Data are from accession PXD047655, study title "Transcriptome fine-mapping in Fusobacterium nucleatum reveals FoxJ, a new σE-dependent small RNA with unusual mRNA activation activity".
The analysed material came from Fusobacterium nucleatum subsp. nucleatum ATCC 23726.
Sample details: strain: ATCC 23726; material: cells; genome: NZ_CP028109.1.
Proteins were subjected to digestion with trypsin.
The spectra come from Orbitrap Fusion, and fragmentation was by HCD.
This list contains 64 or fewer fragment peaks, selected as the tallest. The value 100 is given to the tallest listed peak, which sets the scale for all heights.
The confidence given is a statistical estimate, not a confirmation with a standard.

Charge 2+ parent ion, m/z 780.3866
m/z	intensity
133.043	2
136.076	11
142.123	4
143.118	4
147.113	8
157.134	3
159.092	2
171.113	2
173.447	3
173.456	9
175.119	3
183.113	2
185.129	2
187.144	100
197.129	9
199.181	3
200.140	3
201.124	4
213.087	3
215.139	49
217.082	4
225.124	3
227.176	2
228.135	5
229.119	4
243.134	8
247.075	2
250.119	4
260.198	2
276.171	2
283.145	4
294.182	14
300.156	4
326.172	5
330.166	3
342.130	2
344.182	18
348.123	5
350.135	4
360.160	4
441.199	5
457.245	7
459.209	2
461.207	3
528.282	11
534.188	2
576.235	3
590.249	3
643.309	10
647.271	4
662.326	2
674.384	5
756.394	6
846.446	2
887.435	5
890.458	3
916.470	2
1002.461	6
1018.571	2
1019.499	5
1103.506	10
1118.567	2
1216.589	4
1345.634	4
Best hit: TIEITDMIDAYFK
Confidence: firm, 99%
Not ruled out: nothing close
PTMs: none
Precursor error: -0.2 ppm
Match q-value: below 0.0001
Protein's organism: Fusobacterium nucleatum
Peak identities:
mz,ion
136.076,Y immonium
147.113,y1
187.144,a2
197.129,b2-H2O
201.124,int. ID-CO
215.139,b2
217.082,int. TD
225.124,int. IE-H2O
229.119,int. ID
243.134,int. IE
247.075,int. DM
276.171,y2-H2O
294.182,y2
300.156,int. IDA
326.172,b3-H2O
330.166,int. ITD
344.182,b3
348.123,int. TDM
350.135,int. DAY
360.160,int. DMI
457.245,y3
459.209,int. EITD
461.207,int. ITDM
528.282,y4
643.309,y5
756.394,y6
887.435,y7
1002.461,y8
1103.506,y9
1216.589,y10
1345.634,y11